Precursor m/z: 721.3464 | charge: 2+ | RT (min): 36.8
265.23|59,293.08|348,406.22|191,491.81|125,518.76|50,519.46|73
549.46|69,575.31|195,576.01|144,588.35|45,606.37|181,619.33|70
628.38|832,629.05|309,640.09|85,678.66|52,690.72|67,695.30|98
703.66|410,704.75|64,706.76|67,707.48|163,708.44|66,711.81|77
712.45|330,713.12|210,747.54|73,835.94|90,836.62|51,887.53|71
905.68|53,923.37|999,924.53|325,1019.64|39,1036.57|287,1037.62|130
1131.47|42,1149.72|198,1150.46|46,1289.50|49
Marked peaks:
  265.23 a2
  293.08 b2
  406.22 b3
  518.76 y10(2+)
  519.46 b4
  549.46 y5
  575.31 y11(2+)
  606.37 b5 or y6
  640.09 y12(2+)
  707.48 y7
  708.44 y7 isotope
  712.45 parent-H2O(2+)
  923.37 y9
  924.53 y9 isotope
  1036.57 y10
  1131.47 y11-H2O
  1149.72 y11
  1289.50 b12
Peptide call: YELISETGGSHDK(+6.02) (99%)
PTMs: a heavy SILAC label on K13
Formula: C55[13C]6H94N16O24
Theoretical neutral mass: 1440.6828 Da
Cleavages seen: 7 of 12

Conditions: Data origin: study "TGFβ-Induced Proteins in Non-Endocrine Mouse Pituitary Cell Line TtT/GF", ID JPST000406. Sample from Mus musculus. Recorded for this sample: strain: TtT/GF; material: cultured cells; silac mix: vehicle (light) and TGFβ (heavy); fraction: fraction 4. The digesting enzyme was trypsin. Analysis was carried out on LTQ Orbitrap. MS2 resolution: low (0.5 m/z tolerance).